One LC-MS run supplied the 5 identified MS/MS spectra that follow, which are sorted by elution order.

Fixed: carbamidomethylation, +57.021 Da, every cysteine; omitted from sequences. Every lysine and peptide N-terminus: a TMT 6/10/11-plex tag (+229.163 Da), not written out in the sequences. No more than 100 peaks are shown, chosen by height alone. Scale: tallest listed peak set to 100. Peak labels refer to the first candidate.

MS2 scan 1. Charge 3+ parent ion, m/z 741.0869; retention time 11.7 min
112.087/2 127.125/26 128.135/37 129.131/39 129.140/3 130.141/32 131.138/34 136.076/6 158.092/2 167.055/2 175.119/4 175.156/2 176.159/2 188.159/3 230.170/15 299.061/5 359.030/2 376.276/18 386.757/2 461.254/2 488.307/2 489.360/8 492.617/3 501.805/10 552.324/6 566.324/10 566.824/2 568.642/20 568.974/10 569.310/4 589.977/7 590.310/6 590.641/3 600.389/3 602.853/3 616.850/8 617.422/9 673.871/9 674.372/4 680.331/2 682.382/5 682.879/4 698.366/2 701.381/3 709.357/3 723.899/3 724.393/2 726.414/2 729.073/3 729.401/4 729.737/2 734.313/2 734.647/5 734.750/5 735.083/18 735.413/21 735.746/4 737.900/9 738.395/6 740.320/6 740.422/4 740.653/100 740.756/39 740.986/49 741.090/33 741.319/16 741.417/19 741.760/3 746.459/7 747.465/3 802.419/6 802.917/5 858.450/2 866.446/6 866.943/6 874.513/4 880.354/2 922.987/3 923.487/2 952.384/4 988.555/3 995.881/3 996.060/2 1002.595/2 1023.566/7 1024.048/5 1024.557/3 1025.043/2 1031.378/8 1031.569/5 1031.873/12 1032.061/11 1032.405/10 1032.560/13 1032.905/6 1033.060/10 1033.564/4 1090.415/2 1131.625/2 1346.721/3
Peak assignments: 376.276 y1 | 489.360 y2 | 617.422 y3 | 746.459 y4 | 874.513 y5 | 988.555 y6 | 386.757 b3(2+) | 1002.595 b5 | 501.805 b5(2+) | 1131.625 b6 | 566.324 b6(2+) | 616.850 b7(2+) | 1346.721 b8 | 673.871 b8(2+) | 737.900 b9(2+) | 802.419 b10(2+) | 866.446 b11(2+) | 922.987 b12(2+) | 600.389 y3-NH3 | 734.750 p-H2O(3+) | 735.083 p-NH3(3+) | 740.756 p(3+) | 230.170 whole tag | 127.125 reporter | 128.135 reporter | 129.131 reporter | 129.140 reporter | 130.141 reporter | 131.138 reporter | 566.824 b6(2+) iso1 | 674.372 b8(2+) iso1 | 735.413 p-NH3(3+) iso1 | 735.746 p-NH3(3+) iso2 | 738.395 b9(2+) iso1 | 741.090 p(3+) iso1 | 741.417 p(3+) iso2 | 747.465 y4 iso1 | 802.917 b10(2+) iso1 | 866.943 b11(2+) iso1 | 923.487 b12(2+) iso1
Leading candidate: GKQTEETNQEQIK at M+1
Posterior probability: 0.99
Molecular formula: C86[13C]12H165N22[15N]3O32; Bond coverage: 9 of 12; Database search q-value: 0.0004

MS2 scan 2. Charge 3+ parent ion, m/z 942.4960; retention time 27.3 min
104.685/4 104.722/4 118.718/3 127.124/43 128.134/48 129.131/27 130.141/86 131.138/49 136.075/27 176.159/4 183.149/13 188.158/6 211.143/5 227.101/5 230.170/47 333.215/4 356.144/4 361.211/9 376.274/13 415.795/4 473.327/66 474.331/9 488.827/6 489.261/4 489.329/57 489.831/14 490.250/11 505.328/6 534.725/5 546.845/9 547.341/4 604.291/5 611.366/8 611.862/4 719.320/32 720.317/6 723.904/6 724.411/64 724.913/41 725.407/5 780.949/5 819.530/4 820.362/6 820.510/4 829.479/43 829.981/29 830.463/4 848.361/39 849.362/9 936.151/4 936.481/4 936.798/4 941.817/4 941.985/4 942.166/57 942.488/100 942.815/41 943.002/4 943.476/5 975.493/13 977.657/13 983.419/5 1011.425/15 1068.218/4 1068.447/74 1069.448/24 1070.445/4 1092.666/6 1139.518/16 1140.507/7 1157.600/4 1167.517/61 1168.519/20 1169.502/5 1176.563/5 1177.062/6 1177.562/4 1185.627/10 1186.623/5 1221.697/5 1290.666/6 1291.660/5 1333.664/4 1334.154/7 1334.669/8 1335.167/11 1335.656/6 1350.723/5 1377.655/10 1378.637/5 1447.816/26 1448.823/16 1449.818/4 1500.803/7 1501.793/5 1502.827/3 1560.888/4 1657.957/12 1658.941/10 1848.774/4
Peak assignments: 376.274 y1 | 473.327 y2 | 415.795 y3(2+) | 977.657 y4 | 489.329 y4(2+) | 1092.666 y5 | 546.845 y5(2+) | 611.366 y6(2+) | 1447.816 y8 | 724.411 y8(2+) | 1560.888 y9 | 780.949 y9(2+) | 1657.957 y10 | 829.479 y10(2+) | 361.211 b1 | 490.250 b2 | 604.291 b3 | 719.320 b4 | 848.361 b5 | 1011.425 b6 | 1068.447 b7 | 1167.517 b8 | 1377.655 b10 | 1176.563 b16(2+) | 333.215 a1 | 1139.518 a8 | 936.151 p-H2O(3+) | 183.149 PL-CO internal | 211.143 PL internal | 227.101 PE internal | 356.144 PEE internal | 505.328 FK internal | 975.493 PEEDFK internal | 136.075 immonium Y | 230.170 whole tag | 127.124 reporter | 128.134 reporter | 129.131 reporter | 130.141 reporter | 131.138 reporter | 474.331 y2 iso1 | 489.831 y4(2+) iso1 | 720.317 b4 iso1 | 724.913 y8(2+) iso1 | 829.981 y10(2+) iso1 | 849.362 b5 iso1 | 936.481 p-H2O(3+) iso1 | 1069.448 b7 iso1 | 1070.445 b7 iso2 | 1168.519 b8 iso1 | 1177.062 b16(2+) iso1 | 1177.562 b16(2+) iso2 | 1448.823 y8 iso1 | 1449.818 y8 iso2
Leading candidate: MENDEYGVPLPEEDFKPK at M+1
Posterior probability: 0.99
Molecular formula: C119[13C]12H201N24[15N]3O39S; Bond coverage: 16 of 17; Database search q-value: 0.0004; Organism: Gallus gallus

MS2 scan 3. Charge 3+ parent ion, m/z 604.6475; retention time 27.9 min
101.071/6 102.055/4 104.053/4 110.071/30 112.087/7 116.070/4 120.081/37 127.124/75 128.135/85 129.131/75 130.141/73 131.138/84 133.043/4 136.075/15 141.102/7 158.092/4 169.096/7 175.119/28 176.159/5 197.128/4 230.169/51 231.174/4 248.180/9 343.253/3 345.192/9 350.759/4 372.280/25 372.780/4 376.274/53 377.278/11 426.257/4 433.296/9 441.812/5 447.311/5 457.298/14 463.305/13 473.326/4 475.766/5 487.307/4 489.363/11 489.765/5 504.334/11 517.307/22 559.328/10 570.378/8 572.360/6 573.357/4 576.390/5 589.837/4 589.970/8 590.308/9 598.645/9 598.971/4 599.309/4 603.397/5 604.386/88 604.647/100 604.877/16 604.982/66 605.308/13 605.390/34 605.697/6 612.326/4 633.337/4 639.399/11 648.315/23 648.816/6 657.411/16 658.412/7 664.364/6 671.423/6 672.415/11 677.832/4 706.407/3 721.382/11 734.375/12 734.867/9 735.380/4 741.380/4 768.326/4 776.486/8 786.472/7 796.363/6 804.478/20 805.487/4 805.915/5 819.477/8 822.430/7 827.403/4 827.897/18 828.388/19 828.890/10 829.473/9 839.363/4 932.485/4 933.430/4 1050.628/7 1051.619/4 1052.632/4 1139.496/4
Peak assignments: 175.119 y1 | 517.307 y4 | 677.832 y11(2+) | 734.375 y12(2+) | 345.192 b1 | 559.328 b3 | 672.415 b4 | 819.477 b5 | 648.315 b9(2+) | 158.092 y1-NH3 | 768.326 y6-NH3 | 839.363 y7-NH3 | 598.645 p-H2O(3+) | 598.971 p-NH3(3+) | 604.647 p(3+) | 101.071 immonium Q | 104.053 immonium M | 110.071 immonium H | 112.087 immonium R-NH3 | 120.081 immonium F | 230.169 whole tag | 127.124 reporter | 128.135 reporter | 129.131 reporter | 130.141 reporter | 131.138 reporter | 231.174 whole tag iso1 | 599.309 p-NH3(3+) iso1 | 604.982 p(3+) iso1 | 648.816 b9(2+) iso1
Leading candidate: DITLFHAMDTLQR + a sodium ion in place of a proton (+21.982 Da) (site open)
Posterior probability: 0.90
Organism: Gallus gallus

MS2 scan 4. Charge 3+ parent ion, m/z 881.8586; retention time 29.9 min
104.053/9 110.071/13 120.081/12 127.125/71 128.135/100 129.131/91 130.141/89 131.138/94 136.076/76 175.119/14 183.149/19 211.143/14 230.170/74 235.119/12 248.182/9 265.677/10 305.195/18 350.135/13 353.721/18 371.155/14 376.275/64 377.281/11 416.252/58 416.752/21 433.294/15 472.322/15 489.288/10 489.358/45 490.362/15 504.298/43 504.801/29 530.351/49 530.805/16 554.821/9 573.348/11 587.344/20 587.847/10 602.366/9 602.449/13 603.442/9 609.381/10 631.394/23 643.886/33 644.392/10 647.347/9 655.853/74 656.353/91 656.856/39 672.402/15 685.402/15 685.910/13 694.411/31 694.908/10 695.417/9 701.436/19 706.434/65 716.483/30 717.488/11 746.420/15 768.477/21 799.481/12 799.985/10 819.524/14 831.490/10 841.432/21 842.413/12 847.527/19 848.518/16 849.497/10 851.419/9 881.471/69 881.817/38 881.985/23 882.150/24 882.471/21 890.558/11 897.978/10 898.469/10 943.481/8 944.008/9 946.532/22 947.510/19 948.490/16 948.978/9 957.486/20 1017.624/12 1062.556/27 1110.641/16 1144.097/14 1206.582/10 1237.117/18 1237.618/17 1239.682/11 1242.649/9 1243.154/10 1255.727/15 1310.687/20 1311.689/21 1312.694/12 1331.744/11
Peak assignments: 376.275 y1 | 433.294 y2 | 530.351 y3 | 265.677 y3(2+) | 631.394 y4 | 746.420 y5 | 946.532 y7 | 1255.727 y10 | 831.490 b3 | 416.252 b3(2+) | 530.805 b5(2+) | 587.344 b6(2+) | 643.886 b7(2+) | 694.411 b8(2+) | 799.481 b10(2+) | 685.402 b8-H2O(2+) | 371.155 DTPG internal | 230.170 whole tag | 127.125 reporter | 128.135 reporter | 129.131 reporter | 130.141 reporter | 131.138 reporter | 377.281 y1 iso1 | 416.752 b3(2+) iso1 | 587.847 b6(2+) iso1 | 644.392 b7(2+) iso1 | 685.910 b8-H2O(2+) iso1 | 694.908 b8(2+) iso1 | 799.985 b10(2+) iso1
Leading candidate: KEN(+0.98)QTILTPLVSLDTPGK at M+1
Posterior probability: 0.90
Molecular formula: C110[13C]12H207N24[15N]3O36; Bond coverage: 12 of 17; Organism: Gallus gallus

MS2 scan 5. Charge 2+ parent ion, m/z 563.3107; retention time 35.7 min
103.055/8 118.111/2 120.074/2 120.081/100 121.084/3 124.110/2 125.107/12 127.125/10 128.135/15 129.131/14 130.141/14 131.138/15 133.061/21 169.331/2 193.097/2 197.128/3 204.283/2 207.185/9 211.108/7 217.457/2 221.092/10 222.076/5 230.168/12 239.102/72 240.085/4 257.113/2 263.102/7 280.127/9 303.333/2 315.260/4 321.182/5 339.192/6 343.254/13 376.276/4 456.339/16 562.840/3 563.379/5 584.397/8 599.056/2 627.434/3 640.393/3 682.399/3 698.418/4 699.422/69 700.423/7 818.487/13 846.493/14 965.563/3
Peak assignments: 133.061 y1 | 280.127 y2 | 343.254 b1 | 456.339 b2 | 584.397 b3 | 699.422 b4 | 846.493 b5 | 263.102 y2-NH3 | 682.399 b4-NH3 | 315.260 a1 | 120.081 immonium F | 230.168 whole tag | 127.125 reporter | 128.135 reporter | 129.131 reporter | 130.141 reporter | 131.138 reporter | 121.084 immonium F iso1 | 700.423 b4 iso1
Leading candidate: LLQDFFN
Posterior probability: 0.99
Molecular formula: C51[13C]4H81N10[15N]O14; Bond coverage: 6 of 6; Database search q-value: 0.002

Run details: Organism: Gallus gallus. Cleavage enzyme: trypsin. The mass spectrometer used was Q Exactive Plus, with HCD as the fragmentation method.